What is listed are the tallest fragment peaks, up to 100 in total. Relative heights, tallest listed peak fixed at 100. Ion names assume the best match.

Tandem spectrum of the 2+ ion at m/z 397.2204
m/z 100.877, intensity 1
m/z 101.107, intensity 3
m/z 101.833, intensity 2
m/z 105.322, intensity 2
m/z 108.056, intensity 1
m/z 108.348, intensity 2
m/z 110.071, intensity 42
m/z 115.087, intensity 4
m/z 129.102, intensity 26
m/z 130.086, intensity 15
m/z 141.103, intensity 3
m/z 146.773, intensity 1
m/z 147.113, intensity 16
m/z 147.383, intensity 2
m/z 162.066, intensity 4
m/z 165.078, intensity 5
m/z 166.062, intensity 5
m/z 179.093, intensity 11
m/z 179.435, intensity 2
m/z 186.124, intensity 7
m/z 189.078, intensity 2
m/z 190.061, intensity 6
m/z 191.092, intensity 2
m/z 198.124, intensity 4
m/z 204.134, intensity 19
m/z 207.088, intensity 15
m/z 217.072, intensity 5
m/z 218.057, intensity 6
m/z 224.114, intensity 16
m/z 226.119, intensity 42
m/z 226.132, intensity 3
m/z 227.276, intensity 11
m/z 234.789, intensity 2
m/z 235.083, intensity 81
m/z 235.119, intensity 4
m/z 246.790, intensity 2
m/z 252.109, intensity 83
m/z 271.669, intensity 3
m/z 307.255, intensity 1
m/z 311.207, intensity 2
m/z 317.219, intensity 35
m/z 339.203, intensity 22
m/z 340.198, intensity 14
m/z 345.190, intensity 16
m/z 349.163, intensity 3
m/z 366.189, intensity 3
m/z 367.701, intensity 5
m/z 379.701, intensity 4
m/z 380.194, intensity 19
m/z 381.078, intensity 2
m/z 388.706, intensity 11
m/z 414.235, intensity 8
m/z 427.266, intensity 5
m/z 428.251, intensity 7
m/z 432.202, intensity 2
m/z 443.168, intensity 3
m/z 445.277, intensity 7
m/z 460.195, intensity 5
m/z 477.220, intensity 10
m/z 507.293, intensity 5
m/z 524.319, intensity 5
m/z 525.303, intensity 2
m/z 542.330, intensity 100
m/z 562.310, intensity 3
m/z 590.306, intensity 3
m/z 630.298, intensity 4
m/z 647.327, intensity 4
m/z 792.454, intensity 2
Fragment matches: 147.113 (y1), 204.134 (y2), 317.219 (y3), 445.277 (y4), 542.330 (y5), 271.669 (y5^2), 340.198 (y6^2), 252.109 (b2), 349.163 (b3), 477.220 (b4), 590.306 (b5), 647.327 (b6), 129.102 (y1-H2O), 130.086 (y1-NH3), 186.124 (y2-H2O), 427.266 (y4-H2O), 428.251 (y4-NH3), 525.303 (y5-NH3), 235.083 (b2-NH3), 460.195 (b4-NH3), 630.298 (b6-NH3), 224.114 (a2), 562.310 (a5), 388.706 (p-NH3^2), 198.124 (int PQ-CO), 226.119 (int PQ), 235.119 (int HP), 339.203 (int PQL), 101.107 (imm. K), 110.071 (imm. H)
Sequences that fit: {"NHPQLGK": 0.99}
Molecular formula: C34H56N12O10
Precursor error: +2.5 ppm
Backbone bonds with an ion: 6 of 6
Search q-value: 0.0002
Termini: one end was not made by the enzyme
Order not fixed by the main ion series: none

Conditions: Peptides were produced with trypsin as the protease. Method used for fragmentation: HCD.